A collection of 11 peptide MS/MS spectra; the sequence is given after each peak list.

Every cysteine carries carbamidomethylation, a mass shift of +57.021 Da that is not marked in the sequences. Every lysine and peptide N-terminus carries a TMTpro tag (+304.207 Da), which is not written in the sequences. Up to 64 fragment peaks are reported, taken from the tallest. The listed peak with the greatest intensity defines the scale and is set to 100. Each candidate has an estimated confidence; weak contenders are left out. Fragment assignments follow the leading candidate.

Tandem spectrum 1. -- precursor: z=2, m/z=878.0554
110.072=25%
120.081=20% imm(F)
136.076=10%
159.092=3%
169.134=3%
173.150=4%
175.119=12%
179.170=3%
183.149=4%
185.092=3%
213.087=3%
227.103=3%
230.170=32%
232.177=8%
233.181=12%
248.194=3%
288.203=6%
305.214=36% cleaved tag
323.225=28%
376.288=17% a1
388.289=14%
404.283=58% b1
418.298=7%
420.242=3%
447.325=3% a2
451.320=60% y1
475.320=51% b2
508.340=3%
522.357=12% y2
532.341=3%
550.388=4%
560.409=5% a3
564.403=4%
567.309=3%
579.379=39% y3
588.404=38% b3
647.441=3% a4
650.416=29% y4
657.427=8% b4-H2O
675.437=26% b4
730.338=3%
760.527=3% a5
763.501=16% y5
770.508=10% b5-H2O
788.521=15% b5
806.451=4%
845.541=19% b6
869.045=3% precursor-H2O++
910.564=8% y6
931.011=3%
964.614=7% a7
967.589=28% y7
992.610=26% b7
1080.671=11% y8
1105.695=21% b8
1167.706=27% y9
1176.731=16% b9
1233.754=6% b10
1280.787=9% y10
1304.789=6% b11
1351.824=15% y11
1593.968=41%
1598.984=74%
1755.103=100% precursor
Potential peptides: {"VAISLGFLAGAK": 0.99}
Explained intensity: 70%; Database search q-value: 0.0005; Neutral mass: 1754.096 Da

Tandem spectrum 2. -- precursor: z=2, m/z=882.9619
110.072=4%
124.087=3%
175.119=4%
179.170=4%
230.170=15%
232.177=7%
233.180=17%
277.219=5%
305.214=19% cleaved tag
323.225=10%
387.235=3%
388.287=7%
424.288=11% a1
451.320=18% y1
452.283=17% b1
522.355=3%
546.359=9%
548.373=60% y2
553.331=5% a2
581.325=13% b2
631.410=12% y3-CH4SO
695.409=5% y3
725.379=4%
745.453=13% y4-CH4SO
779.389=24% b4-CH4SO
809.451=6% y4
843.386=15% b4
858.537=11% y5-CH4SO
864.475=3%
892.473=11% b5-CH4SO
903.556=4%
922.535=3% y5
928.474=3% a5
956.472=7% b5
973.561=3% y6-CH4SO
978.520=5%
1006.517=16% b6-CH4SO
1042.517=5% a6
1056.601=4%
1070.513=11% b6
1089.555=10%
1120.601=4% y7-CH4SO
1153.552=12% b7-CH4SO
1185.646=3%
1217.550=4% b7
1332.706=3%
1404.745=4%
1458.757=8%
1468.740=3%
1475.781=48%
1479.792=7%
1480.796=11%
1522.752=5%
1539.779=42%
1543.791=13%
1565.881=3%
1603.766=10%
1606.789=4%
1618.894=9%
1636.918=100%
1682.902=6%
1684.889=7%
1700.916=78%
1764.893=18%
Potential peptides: {"FEM[Oxidation]DINM[Oxidation]PK": 0.99}
Explained intensity: 38%; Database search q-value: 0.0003; Neutral mass: 1763.909 Da

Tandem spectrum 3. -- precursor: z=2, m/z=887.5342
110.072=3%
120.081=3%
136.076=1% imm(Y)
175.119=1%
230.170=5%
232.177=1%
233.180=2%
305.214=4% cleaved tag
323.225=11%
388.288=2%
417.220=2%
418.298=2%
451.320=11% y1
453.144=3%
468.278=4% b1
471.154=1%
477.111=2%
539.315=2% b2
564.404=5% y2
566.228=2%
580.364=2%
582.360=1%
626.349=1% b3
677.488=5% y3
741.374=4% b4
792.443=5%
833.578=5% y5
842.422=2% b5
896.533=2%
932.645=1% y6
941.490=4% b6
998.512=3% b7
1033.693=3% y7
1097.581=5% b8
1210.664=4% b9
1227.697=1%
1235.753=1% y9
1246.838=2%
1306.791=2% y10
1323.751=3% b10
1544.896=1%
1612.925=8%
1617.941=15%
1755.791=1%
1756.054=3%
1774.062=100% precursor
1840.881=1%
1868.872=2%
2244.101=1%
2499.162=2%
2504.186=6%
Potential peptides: {"YASDTVGVILK": 0.99}
Explained intensity: 65%; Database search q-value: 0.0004; Neutral mass: 1773.054 Da

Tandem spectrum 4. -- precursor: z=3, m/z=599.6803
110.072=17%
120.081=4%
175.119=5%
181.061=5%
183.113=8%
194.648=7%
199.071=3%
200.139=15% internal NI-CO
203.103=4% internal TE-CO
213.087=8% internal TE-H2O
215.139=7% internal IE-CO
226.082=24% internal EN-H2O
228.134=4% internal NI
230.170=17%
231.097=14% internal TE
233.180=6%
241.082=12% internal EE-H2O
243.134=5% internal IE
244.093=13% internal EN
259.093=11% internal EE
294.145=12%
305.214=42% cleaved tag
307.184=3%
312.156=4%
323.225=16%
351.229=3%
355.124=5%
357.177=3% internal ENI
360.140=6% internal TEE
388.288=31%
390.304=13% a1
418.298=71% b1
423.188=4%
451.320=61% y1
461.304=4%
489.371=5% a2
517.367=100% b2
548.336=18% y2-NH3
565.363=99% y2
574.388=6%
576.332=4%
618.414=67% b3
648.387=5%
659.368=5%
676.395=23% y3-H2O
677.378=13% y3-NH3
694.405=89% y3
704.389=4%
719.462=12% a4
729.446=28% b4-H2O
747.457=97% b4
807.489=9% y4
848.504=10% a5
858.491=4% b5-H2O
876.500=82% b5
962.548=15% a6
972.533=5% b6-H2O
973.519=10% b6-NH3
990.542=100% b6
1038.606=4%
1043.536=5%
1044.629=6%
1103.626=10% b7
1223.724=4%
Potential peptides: {"LVTEENIENK": 0.99}
Explained intensity: 85%; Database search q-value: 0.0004; Neutral mass: 1796.019 Da

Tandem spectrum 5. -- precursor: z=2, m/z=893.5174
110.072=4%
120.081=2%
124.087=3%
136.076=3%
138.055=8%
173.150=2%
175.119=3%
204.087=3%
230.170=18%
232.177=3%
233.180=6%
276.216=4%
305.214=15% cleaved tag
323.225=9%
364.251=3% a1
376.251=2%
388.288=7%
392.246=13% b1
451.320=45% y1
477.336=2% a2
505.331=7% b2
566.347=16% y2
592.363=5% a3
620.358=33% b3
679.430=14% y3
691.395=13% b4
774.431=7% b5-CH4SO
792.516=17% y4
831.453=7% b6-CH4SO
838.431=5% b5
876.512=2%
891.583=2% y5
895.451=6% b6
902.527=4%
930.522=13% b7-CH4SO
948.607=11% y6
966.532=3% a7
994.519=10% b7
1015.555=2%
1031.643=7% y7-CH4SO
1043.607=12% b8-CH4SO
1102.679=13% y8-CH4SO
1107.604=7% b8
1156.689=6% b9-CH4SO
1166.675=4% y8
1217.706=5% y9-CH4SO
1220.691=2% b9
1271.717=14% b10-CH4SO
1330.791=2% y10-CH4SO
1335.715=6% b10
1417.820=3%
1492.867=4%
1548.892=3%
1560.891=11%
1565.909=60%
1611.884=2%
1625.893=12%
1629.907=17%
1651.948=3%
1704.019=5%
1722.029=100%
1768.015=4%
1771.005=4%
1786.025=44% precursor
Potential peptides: {"SLDAM[Oxidation]GVLLDK": 0.99}
Explained intensity: 54%; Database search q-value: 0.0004; Neutral mass: 1785.020 Da

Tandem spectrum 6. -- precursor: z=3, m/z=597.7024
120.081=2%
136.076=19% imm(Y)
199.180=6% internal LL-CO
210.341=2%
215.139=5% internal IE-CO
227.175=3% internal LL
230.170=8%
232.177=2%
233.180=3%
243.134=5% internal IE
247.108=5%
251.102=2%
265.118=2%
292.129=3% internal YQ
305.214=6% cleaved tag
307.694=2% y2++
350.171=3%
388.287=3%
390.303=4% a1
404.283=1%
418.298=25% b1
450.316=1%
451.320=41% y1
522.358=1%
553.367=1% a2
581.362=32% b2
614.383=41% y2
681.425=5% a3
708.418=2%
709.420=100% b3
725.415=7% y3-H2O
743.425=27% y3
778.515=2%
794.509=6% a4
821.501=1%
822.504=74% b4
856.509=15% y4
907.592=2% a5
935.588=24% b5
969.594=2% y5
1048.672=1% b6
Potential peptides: {"LYQLLIEYK": 0.99}
Explained intensity: 92%; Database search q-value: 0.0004; Neutral mass: 1790.085 Da

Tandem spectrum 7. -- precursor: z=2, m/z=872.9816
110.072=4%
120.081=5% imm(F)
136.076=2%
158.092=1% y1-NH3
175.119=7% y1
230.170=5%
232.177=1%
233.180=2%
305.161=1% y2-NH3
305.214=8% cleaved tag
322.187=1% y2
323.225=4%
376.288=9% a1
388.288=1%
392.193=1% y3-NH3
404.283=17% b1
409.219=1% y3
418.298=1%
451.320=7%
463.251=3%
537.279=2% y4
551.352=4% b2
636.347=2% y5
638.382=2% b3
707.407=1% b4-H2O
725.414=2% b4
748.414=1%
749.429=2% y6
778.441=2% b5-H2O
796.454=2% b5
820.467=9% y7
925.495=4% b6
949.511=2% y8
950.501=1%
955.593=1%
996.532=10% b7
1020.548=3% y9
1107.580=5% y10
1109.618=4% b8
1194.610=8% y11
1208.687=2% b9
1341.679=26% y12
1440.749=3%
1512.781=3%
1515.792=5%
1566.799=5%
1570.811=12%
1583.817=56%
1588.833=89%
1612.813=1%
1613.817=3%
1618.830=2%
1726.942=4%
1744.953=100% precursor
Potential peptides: {"VFSSAEALVQSFR": 0.99}
Explained intensity: 53%; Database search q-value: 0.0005; Neutral mass: 1743.949 Da

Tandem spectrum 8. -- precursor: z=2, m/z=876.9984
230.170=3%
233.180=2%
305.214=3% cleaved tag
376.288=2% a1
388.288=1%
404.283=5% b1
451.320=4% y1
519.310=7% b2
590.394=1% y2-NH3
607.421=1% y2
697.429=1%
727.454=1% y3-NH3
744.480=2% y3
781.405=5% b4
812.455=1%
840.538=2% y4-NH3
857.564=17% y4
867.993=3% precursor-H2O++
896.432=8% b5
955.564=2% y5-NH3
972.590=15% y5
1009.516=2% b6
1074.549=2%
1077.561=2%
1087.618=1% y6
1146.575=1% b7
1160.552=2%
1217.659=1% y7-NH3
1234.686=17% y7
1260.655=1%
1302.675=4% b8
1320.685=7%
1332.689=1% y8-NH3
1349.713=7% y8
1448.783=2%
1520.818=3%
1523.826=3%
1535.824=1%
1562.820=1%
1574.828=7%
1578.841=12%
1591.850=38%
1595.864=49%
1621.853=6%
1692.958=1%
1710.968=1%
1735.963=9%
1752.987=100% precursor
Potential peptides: {"VDFDDIHRK": 0.99}
Explained intensity: 58%; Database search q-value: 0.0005; Neutral mass: 1751.982 Da

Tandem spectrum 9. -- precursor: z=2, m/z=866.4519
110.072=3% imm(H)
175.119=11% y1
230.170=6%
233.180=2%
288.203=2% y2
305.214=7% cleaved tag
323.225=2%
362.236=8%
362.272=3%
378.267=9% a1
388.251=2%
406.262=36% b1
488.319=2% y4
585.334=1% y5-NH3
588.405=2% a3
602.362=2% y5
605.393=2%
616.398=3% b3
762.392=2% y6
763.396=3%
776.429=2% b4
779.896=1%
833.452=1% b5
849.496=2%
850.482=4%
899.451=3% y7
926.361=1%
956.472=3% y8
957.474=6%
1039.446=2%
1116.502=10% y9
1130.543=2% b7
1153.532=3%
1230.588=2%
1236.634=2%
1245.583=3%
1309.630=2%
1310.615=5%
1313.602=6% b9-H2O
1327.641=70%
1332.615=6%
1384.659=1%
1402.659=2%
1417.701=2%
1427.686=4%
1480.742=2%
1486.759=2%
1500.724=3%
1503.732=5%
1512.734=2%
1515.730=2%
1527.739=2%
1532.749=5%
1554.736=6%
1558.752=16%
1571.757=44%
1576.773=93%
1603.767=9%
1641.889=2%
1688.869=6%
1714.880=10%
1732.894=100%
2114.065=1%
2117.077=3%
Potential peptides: {"TPLCGHCNSIIR": 0.99}
Explained intensity: 19%; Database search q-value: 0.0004; Neutral mass: 1730.889 Da

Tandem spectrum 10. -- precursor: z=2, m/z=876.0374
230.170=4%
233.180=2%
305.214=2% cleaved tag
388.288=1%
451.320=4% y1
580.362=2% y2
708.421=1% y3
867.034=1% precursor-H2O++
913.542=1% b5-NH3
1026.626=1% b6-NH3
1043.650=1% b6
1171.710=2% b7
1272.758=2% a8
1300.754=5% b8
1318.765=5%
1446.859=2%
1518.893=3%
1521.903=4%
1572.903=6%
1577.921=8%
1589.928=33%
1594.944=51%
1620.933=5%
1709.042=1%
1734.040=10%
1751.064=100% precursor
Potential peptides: {"VREQLLQEK": 0.90}
Explained intensity: 48%; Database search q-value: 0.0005; Neutral mass: 1750.060 Da

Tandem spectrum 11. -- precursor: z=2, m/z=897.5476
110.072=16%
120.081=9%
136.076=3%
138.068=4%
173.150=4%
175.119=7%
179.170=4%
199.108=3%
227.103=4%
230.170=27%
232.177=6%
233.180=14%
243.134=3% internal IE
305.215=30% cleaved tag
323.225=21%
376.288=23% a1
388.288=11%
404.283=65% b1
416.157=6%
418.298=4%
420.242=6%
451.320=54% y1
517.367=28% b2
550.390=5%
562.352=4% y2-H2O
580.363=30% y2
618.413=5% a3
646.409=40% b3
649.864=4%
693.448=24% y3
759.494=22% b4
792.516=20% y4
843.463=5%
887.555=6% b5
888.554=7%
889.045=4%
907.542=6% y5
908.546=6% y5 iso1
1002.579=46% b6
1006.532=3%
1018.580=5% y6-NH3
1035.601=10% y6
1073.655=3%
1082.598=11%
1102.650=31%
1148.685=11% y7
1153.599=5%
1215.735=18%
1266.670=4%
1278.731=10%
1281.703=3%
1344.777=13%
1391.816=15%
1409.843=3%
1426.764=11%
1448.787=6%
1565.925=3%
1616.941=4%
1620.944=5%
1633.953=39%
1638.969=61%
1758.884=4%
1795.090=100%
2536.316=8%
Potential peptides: {"VIELQDVIEK": 0.99}
Explained intensity: 45%; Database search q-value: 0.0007; Neutral mass: 1793.081 Da

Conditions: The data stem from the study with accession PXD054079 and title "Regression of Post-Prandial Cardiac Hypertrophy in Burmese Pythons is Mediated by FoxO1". This sample is of Python bivittatus origin. Enzyme used for proteolysis: trypsin. Mass spectrometer used: Q Exactive HF-X. These are deconvoluted peaks, so an ion of higher charge, the precursor included, can appear at its 1+ m/z.